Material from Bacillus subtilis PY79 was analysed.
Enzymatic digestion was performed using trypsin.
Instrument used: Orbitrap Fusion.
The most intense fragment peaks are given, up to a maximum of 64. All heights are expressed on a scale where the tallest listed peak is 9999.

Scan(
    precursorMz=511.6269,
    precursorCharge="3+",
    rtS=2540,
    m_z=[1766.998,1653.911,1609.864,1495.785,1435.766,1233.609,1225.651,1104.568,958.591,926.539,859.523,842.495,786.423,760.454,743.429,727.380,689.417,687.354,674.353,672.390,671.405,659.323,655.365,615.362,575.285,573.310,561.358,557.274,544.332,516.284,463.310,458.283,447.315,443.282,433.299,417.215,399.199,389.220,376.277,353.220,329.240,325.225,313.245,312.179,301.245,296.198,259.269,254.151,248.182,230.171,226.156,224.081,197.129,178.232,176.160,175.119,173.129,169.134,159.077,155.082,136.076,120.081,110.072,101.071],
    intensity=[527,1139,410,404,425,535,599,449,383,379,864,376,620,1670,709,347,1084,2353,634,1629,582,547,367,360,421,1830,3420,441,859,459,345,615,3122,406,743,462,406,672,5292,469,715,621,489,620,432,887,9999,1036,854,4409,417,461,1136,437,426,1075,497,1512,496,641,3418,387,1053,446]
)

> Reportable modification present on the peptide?
Yes, the peptide carries a TMT 6/10/11-plex tag on K13.

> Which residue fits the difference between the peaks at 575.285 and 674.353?
Here the gap is 99.068, a match for valine (V) with its residue mass of 99.068.

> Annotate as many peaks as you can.
y1 +K(tmt) 376.277, y2 +A 447.315, y3 +N 561.358, y4 +Q 689.417, y5 +A 760.454, y6 +V 859.523, y7 +V 958.591, b2 +SA 159.077, b6 575.285, b7 +V 674.353, y3-NH3 544.332, y4-H2O 671.405, y4-NH3 672.390, y5-NH3 743.429, y6-NH3 842.495, b6-H2O 557.274, int(GPV) 254.151, int(PVV) 296.198, int(GPVV) 353.220, int(YGPV) 417.215, imm(Q) 101.071, imm(Y) 136.076, whole tag 230.171

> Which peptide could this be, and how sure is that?
SAYGPVVVAQNAK(tmt) (99%)

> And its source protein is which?
Pyruvate kinase (pyk, P80885), residues 486 to 498.

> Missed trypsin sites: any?
None present.

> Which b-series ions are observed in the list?
b2, b6 and b7.